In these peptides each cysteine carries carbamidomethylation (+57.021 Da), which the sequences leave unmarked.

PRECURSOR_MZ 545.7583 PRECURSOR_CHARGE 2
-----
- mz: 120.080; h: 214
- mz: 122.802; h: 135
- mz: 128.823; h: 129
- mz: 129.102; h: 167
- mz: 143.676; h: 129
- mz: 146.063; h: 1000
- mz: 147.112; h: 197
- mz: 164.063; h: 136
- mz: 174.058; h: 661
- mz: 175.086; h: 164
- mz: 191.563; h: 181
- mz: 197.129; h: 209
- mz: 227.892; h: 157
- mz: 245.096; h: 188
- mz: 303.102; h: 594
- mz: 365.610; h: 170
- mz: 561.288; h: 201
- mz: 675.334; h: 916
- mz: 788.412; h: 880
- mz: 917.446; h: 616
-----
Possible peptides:
#1 (ac)-MELNGDLEK (firm)
Modified residues: acetylation on the N-terminus
Calculated mass: 1089.5012 Da
Precursor error: +0.8 ppm
Intensity explained: 74%
Backbone bonds with an ion: 5 of 8
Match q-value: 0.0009
Species: Trichoplusia ni
Precursor neutral mass: 1089.502 Da
Ion assignments: y1-H2O 129.10; a1 146.06; y1 147.11; b1 174.06; b2 303.10; y5 561.29; y6 675.33; y7 788.41; y8 917.45

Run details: The study covers Spodoptera frugiperda and Trichoplusia ni. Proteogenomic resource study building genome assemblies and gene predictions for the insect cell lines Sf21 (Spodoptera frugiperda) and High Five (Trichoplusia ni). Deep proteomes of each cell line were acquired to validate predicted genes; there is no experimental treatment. Recorded for this sample: strain: High Five; material: cells; extract: tryptic peptides, high pH reversed-phase prefractionated; method: MaxQuant Andromeda peak list, HCD FTMS. The peptides come from proteins digested with trypsin. Charge deconvolution was applied to those fragments whose charge was readable.